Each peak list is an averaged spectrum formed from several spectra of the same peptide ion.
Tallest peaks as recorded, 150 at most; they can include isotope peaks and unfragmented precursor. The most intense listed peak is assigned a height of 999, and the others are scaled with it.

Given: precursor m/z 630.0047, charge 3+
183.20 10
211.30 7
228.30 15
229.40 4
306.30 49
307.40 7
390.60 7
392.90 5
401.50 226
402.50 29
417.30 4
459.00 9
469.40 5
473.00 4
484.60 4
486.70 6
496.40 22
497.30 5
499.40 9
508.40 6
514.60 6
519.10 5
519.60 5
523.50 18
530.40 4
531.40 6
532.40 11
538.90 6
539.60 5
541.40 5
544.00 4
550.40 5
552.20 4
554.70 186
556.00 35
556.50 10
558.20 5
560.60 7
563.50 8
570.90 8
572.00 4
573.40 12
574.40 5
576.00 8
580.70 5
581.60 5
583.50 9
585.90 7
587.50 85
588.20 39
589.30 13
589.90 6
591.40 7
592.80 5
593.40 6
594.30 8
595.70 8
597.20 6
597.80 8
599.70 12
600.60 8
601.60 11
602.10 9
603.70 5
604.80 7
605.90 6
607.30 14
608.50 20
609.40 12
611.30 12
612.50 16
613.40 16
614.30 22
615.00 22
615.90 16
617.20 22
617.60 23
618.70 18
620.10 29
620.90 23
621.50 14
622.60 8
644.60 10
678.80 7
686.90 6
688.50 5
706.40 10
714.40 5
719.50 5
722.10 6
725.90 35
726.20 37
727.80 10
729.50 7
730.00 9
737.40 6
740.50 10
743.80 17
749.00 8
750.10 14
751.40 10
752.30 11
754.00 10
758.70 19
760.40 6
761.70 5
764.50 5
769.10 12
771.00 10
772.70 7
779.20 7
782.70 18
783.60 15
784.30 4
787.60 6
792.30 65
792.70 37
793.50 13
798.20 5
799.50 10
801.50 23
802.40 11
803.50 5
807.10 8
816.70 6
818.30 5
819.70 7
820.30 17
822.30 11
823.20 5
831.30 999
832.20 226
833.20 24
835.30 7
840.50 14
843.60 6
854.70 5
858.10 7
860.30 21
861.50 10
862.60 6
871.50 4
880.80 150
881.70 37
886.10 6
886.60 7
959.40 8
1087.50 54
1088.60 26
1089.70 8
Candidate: KVPLYLEEDIRPEMR (very strong, 99%)
Peak labels:
m/z 831.30: y13++
m/z 401.50: y6++
m/z 554.70: y13+++
m/z 880.80: y14++
m/z 587.50: y14+++
m/z 792.30: b13++
m/z 1087.50: b9
m/z 306.30: y2
m/z 588.20: y9++
m/z 726.20: y11++
m/z 1088.60: b9 M+1
m/z 801.50: y6
m/z 802.40: y6 M+1

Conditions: Sample from Rattus norvegicus. Fragmentation method: CID. MS2 resolution: low (0.5 m/z tolerance).